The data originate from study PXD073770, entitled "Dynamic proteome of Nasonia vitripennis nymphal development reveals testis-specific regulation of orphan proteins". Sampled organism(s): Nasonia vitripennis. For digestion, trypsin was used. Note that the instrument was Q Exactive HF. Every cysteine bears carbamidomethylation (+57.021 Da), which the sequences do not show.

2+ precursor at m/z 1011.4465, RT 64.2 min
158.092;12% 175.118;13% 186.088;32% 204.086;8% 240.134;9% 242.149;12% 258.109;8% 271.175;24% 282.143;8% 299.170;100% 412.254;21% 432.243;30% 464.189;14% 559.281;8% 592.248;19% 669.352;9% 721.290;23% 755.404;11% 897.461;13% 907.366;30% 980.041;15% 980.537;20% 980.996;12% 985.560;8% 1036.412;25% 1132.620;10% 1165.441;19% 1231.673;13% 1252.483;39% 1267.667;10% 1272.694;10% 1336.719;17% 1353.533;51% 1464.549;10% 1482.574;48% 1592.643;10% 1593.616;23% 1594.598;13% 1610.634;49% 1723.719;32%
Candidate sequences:
  NALLQETSEEWEQCER: 99%
Mods: only the fixed ones
Elemental formula: C83H128N24O33S
Monoisotopic mass: 2020.8796 Da
Explained intensity: 71%
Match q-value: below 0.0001
Order not shown by the fragments: N1-A2, S8-E9, C14-E15
Peak labels: 299.17 [b3], 1353.53 [y10], 1610.63 [y12], 1482.57 [y11], 1252.48 [y9], 1723.72 [y13], 186.09 [b2], 907.37 [y6], 1036.41 [y7], 271.18 [a3], 721.29 [y5], 1593.62 [y12-17], 412.25 [b4], 592.25 [y4], 464.19 [y3], 175.12 [y1], 158.09 [a2], 242.15 [internal-LQ], 669.35 [b6], 282.14 [b3-17], 258.11 [internal-QE]